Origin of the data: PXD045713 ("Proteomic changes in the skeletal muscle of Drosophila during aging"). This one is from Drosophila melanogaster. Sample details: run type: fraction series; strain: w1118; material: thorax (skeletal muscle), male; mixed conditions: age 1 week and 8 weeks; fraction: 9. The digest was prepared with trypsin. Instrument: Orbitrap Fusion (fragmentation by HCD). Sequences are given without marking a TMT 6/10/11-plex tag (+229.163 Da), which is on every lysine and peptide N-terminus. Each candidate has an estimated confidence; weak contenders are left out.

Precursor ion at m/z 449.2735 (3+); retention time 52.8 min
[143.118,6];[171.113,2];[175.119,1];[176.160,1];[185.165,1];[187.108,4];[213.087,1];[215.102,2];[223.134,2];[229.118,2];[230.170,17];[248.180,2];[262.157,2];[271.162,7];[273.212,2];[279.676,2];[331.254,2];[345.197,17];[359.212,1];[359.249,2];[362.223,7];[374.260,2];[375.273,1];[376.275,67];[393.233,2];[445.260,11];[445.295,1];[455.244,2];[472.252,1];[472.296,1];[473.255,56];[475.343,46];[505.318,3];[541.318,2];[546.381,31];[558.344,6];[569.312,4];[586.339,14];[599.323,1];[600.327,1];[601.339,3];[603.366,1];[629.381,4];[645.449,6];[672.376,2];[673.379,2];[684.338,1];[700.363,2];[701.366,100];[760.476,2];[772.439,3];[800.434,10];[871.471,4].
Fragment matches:
376.275 y1
475.343 y2
546.381 y3
645.449 y4
760.476 y5
345.197 b1
473.255 b2
586.339 b3
701.366 b4
800.434 b5
871.471 b6
359.249 y1-NH3
455.244 b2-H2O
569.312 b3-NH3
684.338 b4-NH3
445.260 a2
558.344 a3
772.439 a5
143.118 int(VA-CO)
171.113 int(VA)
187.108 int(DV-CO)
215.102 int(DV)
229.118 int(ID)
230.170 whole tag
Rank 1: DQIDVAVK
Reliability: very high, 99%
Not ruled out: none
Calculated mass: 1344.8019 Da | Share of listed intensity explained: 87% | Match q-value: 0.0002 | Precursor neutral mass: 1344.799 Da | Residues the ladder does not order: none